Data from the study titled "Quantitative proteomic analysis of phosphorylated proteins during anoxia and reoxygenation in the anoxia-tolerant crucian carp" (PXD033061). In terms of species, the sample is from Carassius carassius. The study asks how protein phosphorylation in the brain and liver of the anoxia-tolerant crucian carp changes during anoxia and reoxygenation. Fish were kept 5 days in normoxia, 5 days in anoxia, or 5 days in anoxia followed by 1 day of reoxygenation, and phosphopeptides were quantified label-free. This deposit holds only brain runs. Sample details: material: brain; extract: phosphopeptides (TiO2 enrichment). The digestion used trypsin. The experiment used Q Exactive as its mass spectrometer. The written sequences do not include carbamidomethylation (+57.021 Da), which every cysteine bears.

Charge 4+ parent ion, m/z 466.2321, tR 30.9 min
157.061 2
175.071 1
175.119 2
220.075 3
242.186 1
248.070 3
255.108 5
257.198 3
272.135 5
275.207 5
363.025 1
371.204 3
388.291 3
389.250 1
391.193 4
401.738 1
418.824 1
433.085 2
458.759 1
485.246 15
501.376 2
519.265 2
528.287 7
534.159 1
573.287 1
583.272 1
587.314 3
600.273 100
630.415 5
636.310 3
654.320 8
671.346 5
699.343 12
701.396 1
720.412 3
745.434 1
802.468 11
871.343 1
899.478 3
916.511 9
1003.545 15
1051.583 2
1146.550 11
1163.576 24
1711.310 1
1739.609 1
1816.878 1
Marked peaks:
600.273 → b5
1163.576 → y10
485.246 → b4
1003.545 → y9
699.343 → b6
1146.550 → y10-NH3
802.468 → y7
916.511 → y8
275.207 → y2
255.108 → b2-NH3
630.415 → y5
671.346 → a6
272.135 → b2
220.075 → internal CS-CO
371.204 → b3
388.291 → y3
257.198 → y2-H2O
899.478 → y8-NH3
248.070 → internal CS
501.376 → y4
573.287 → y10-H2O^2
242.186 → internal IK
458.759 → y8^2
401.738 → y7^2
Peptide call: DRVNDVCSNGDELIKK
Conf.: 0.99
Cleavages seen: 12 of 15 | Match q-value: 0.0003 | Source protein: Spectrin alpha chain, non-erythrocytic 1 isoform X1 (sptan1, A0A6P6IX35) | Measured neutral mass: 1860.899 Da | Order not shown by the fragments: D1-R2, G10-D11